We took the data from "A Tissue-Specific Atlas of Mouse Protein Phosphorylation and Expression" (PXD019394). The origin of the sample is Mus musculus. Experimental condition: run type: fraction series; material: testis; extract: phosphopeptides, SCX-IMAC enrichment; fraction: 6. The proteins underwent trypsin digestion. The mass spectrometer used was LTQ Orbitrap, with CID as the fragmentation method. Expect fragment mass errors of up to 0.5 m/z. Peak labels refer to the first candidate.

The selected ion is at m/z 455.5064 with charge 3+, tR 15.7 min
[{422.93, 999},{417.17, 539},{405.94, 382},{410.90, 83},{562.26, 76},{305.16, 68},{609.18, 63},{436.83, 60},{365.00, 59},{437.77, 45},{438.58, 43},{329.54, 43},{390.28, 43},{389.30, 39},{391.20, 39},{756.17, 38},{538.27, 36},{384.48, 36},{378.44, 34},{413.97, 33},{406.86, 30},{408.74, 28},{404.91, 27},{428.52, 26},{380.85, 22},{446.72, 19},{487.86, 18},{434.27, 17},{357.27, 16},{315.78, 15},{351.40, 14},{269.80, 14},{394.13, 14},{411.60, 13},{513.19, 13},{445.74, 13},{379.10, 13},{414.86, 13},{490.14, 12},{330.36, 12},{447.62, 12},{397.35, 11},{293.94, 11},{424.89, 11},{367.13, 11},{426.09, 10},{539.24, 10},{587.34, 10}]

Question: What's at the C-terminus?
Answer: R (arginine).

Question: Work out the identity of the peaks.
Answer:
y5++: 305.16
b6-H3PO4++: 329.54
y7++: 389.30
precursor-H3PO4+++: 422.93
y4+: 538.27
y4+ 13C: 539.24
y5+: 609.18
b6+: 756.17

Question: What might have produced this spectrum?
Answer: RS(+79.97)PS(+79.97)PAAM(+15.99)SER
Confidence in the match: very high
Runners-up: none in contention

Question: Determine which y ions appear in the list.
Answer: y4, y5 and y7.

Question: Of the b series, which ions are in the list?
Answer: b6.

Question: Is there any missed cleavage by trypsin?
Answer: Yes, 1; the enzyme did not cut after R1.